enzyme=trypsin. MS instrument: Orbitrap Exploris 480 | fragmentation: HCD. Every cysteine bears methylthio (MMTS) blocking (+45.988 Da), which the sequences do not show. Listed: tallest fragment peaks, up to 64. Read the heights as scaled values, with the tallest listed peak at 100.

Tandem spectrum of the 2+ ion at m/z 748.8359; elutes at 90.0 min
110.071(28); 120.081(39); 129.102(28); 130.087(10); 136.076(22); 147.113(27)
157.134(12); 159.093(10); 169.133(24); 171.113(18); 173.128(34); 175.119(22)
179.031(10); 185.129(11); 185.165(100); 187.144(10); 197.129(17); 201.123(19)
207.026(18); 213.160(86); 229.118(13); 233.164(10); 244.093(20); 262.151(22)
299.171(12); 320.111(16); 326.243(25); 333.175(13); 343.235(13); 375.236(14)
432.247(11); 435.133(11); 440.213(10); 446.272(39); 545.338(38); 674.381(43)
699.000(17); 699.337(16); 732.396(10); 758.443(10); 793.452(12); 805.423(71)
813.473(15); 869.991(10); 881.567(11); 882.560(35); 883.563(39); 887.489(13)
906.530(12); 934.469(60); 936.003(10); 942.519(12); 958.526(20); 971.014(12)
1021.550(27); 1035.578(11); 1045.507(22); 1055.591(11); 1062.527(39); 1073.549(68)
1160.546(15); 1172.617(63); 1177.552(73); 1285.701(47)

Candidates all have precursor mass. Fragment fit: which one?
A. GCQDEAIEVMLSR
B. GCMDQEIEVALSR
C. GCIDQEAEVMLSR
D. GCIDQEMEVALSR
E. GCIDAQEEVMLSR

D: GCIDQEMEVALSR. Compare the matched b and y ions: 4 for A, 7 for B, 10 for C, 13 for D and 8 for E.

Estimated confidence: 0.99
Assigned peaks:
m/z 175.119: y1
m/z 179.031: a2
m/z 207.026: b2
m/z 262.151: y2
m/z 320.111: b3
m/z 375.236: y3
m/z 435.133: b4
m/z 446.272: y4
m/z 545.338: y5
m/z 674.381: y6
m/z 805.423: y7
m/z 934.469: y8
m/z 1045.507: y9-NH3
m/z 1062.527: y9
m/z 1177.552: y10